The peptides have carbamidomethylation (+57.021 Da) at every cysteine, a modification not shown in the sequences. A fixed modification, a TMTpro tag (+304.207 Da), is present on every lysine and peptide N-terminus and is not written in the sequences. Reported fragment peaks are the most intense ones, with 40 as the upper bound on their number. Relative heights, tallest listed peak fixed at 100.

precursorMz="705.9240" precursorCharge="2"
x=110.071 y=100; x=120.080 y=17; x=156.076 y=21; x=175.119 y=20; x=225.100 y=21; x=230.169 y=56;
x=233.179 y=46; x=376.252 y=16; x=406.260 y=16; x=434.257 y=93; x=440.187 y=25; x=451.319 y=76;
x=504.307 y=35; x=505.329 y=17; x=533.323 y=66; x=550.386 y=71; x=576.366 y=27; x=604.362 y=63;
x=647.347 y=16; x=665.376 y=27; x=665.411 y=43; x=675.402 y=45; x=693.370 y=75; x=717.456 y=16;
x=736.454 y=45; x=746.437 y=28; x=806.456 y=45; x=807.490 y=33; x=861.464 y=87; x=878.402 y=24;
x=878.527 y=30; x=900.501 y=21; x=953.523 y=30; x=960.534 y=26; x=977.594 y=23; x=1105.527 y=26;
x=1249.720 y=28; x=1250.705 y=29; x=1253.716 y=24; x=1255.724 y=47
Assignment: DLAAADVK
Confidence: firm, 99%
Mods: only the fixed ones
Chemical formula: C50[13C]14H109N11[15N]4O19
Calculated monoisotopic mass: 1409.8375 Da
Precursor mass error: -2.9 ppm
Explained intensity: 42%
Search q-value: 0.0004
Precursor neutral mass: 1409.833 Da
Order not shown by the fragments: D1-L2
Peaks accounted for: 451.319 -> y1 +K, 550.386 -> y2 +V, 665.411 -> y3 +D, 736.454 -> y4 +A, 807.490 -> y5 +A, 878.527 -> y6 +A, 533.323 -> b2 +DL, 604.362 -> b3 +A, 675.402 -> b4 +A, 746.437 -> b5 +A, 861.464 -> b6 +D, 960.534 -> b7 +V, 505.329 -> a2, 576.366 -> a3

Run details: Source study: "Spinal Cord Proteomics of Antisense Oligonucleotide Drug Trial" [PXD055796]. Origin (species): Homo sapiens. Recorded for this sample: run type: fraction series; material: spinal cord tissue; extract: high-pH reversed-phase peptide fraction; fraction: 62. Digested with trypsin. Fragment spectra were generated by HCD and measured on Orbitrap Astral.